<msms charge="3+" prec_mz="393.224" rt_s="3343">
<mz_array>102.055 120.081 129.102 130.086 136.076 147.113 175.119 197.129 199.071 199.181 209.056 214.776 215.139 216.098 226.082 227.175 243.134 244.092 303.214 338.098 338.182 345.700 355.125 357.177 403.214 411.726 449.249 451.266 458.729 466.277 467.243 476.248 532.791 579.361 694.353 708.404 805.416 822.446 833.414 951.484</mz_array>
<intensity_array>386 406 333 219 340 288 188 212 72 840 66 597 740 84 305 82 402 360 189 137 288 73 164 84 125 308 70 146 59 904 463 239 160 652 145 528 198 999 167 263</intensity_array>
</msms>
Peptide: LLENEIYRK
Chance of being right: 0.99
PTMs: none | Elemental formula: C53H88N14O16 | Monoisotopic mass: 1176.6503 Da | Bonds covered: 8 of 8 | Protein: Transcription termination/antitermination protein NusA (nusA, B9L7T5) | Observed mass: 1176.650 Da | Order not shown by the fragments: none
Assigned peaks:
Imm-E: 102.055
y1-H2O+: 129.102
y1-NH3+: 130.086
Imm-Y: 136.076
y1+: 147.113
a2+: 199.181
internal LE-CO: 215.139
internal EN-CO: 216.098
internal EN-H2O: 226.082
b2+: 227.175
internal LE: 243.134
internal EN: 244.092
y2+: 303.214
y5-H2O++: 345.700
internal LEN: 357.177
y6-NH3++: 403.214
y6++: 411.726
y3-NH3+: 449.249
y3+: 466.277
y7-H2O++: 467.243
y7++: 476.248
y8++: 532.791
y4+: 579.361
y5+: 708.404
y6-NH3+: 805.416
y6+: 822.446
y7+: 951.484

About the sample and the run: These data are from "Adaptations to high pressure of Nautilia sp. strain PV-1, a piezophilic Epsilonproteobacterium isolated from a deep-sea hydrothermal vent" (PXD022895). Organism: Nautilia sp. PV-1. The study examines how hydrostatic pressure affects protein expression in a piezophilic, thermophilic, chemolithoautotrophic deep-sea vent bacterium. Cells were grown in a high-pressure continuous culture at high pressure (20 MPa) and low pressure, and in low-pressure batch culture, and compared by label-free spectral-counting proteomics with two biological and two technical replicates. The sample was digested using trypsin. MS instrument: Q Exactive HF.